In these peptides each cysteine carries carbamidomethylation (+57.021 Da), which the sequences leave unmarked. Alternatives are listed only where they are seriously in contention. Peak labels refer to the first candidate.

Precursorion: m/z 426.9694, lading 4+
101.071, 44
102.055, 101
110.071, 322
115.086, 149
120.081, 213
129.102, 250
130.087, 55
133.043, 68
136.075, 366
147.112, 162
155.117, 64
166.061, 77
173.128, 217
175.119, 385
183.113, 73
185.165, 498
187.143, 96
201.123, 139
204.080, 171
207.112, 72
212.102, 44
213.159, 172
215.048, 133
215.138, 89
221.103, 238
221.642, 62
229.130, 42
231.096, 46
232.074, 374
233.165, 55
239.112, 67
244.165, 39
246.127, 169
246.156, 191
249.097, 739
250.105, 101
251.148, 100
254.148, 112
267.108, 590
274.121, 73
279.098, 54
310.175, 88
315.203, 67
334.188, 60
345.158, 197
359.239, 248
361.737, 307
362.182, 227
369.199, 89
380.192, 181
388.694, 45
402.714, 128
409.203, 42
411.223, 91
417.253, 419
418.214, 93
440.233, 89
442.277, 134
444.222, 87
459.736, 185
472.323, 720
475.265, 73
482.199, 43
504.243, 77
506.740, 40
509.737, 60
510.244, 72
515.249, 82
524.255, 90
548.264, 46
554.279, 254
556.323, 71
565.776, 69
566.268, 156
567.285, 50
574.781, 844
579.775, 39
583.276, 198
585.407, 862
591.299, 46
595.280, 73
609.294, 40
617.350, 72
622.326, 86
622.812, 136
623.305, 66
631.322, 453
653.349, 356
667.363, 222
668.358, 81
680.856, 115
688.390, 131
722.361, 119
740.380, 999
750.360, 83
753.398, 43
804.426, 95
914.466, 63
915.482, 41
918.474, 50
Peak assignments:
- 574.781: y10++
- 631.322: y11++
- 175.119: y1+
- 232.074: b2+
- 110.071: Imm-H
- 554.279: y5+
- 667.363: y6+
- 345.158: b3+
- 459.736: y8++
- 204.080: a2+
- 566.268: y10-NH3++
- 622.812: y11-NH3++
- 402.714: y7++
- 680.856: y12++
- 102.055: Imm-E
- 804.426: y7+
- 524.255: y9++
- 440.233: y4+
- 369.199: y3+
- 444.222: b4+
- 515.249: y9-H2O++
- 565.776: y10-H2O++
- 133.043: Imm-C(cam)
- 334.188: y6++
- 918.474: y8+
- 567.285: b10-H2O++
- 482.199: internal-TENH
Top hit: ACLVITENHLNAGHR
ID confidence: 0.99
Modifications: only the fixed ones; Formula: C71H117N25O22S; Calculated mass: 1703.8526 Da; Matched intensity: 29%
Likely co-fragmented peptide: EHILLAR [z=2] - y2+ 246.156, b2+ 267.108, y3+ 359.239, b3+ 380.192, y4+ 472.323, y5+ 585.407

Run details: Digestion protease: trypsin. Note that the data were acquired on Orbitrap Exploris 480 with HCD fragmentation.